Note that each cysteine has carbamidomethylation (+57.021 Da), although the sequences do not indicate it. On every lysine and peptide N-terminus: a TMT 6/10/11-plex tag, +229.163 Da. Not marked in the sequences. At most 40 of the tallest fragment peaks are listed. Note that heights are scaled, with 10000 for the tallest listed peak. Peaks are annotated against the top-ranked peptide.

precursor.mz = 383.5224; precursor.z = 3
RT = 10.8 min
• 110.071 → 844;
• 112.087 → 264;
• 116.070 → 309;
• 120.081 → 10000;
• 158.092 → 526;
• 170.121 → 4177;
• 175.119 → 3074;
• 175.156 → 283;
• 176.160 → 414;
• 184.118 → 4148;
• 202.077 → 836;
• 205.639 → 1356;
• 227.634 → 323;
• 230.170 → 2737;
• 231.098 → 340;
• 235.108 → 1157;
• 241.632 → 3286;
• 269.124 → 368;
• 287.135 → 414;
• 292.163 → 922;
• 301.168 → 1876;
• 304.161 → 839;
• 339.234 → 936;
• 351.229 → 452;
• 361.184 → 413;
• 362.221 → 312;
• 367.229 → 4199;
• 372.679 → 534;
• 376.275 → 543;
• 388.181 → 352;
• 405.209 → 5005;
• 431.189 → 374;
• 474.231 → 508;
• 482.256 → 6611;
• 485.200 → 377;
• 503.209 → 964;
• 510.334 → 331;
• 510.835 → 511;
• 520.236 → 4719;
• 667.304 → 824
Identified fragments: 175.119 y1 +R; 304.161 y2 +E; 405.209 y3 +T; 520.236 y4 +N[Deamidated]; 667.304 y5 +F; 367.229 b1 +H; 184.118 b1^2; 482.256 b2 +D; 241.632 b2^2; 372.679 b4^2 +FN[Deamidated]; 158.092 y1-NH3; 287.135 y2-NH3; 388.181 y3-NH3; 503.209 y4-NH3; 339.234 a1; 231.098 int. TE; 110.071 Imm-H; 112.087 Imm-R-NH3; 120.081 Imm-F; 230.170 intact tag
Best match: HDFN[Deamidated]TER (prob. 99%)
Modified residues: deamidation on N4; Mass error: -0.6 ppm; Matched intensity: 76%; Cleavages seen: 6 of 6; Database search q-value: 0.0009; Observed mass: 1147.545 Da; Order taken from the database: none

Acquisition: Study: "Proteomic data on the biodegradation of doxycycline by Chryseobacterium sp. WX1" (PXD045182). The sample derives from Chryseobacterium sp. P567. The sample: strain: WX1; material: cells; time: 24 h; medium: doxycycline degradation medium. For digestion, trypsin was used. Acquisition: HCD on Orbitrap Exploris 480.